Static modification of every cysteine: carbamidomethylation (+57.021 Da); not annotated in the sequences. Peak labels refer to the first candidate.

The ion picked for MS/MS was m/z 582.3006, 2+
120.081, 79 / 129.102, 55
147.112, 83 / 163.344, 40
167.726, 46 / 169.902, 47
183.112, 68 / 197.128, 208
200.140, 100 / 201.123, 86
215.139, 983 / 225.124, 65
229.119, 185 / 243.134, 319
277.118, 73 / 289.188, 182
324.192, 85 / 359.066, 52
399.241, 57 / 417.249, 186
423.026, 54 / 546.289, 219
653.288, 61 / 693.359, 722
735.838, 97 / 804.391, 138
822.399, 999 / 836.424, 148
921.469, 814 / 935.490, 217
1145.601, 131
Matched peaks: 147.112 = y1 +K, 289.188 = y3 +AA, 417.249 = y4 +Q, 546.289 = y5 +E, 693.359 = y6 +F, 822.399 = y7 +E, 921.469 = y8 +V, 243.134 = b2 +EL, 129.102 = y1-H2O, 200.140 = y2-H2O, 201.123 = y2-NH3, 804.391 = y7-H2O, 225.124 = b2-H2O, 324.192 = b3-H2O, 215.139 = a2, 229.119 = internal-VE, 277.118 = internal-EF, 120.081 = F immonium
Candidate: ELVEFEQAAK
Assignment confidence: 0.50
Other candidates: EIVEFEQAAK (confidence 0.50)
I/L variants: identical fragment masses.
Precursor neutral mass: 1162.587 Da

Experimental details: The study's record names Spodoptera frugiperda and Trichoplusia ni. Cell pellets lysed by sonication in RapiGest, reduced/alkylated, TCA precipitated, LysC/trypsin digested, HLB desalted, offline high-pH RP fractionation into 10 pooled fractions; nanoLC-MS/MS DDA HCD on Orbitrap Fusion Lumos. Sample conditions: strain: High Five; material: cells; extract: tryptic peptides, high pH reversed-phase prefractionated; method: MaxQuant Andromeda peak list, HCD FTMS. The digest was prepared with trypsin. Fragment m/z values are singly charged equivalents where a charge could be assigned, and as recorded otherwise.